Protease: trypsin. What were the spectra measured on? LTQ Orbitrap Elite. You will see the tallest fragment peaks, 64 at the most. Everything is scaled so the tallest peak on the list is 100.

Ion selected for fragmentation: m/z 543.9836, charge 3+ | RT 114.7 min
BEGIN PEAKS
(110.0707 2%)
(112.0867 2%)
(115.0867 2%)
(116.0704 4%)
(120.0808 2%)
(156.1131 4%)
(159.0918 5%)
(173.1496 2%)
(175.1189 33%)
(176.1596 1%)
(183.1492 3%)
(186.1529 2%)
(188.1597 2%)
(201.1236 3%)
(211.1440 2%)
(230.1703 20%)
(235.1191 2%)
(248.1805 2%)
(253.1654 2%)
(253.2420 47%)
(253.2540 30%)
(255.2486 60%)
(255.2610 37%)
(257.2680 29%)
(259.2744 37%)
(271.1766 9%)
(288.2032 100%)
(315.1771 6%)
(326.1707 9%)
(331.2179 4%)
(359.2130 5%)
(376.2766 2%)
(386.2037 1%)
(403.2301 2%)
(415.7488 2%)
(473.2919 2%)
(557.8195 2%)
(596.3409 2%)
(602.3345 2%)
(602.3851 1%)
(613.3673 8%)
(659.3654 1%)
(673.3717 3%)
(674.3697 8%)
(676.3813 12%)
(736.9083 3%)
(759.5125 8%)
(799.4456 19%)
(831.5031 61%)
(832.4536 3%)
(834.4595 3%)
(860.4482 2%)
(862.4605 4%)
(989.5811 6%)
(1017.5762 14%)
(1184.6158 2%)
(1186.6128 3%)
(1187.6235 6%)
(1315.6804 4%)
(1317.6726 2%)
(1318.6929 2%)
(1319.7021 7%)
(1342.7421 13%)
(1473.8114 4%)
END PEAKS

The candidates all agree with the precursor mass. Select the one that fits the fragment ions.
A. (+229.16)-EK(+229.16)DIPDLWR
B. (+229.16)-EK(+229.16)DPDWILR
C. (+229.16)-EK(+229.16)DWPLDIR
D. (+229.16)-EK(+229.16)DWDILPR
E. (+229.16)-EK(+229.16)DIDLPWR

It is C, (+229.16)-EK(+229.16)DWPLDIR. Matches among the b and y ions: 4 for A, 6 for B, 10 for C, 6 for D and 4 for E.

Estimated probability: 99%
Peak annotations: {"R-NH3 immonium": 112.0867, "W immonium": 159.0918, "y1+": 175.1189, "internal PL-CO": 183.1492, "internal PL": 211.1440, "cleaved tag": 230.1703, "y2-NH3+": 271.1766, "y2+": 288.2032, "internal PLD": 326.1707, "a1+": 331.2179, "b1+": 359.2130, "y3-NH3+": 386.2037, "y3+": 403.2301, "internal K(+229.16)D": 473.2919, "b5++": 557.8195, "y5-NH3+": 596.3409, "y5+": 613.3673, "y6+": 799.4456, "b3+": 831.5031, "a4+": 989.5811, "b4+": 1017.5762, "b7+": 1342.7421}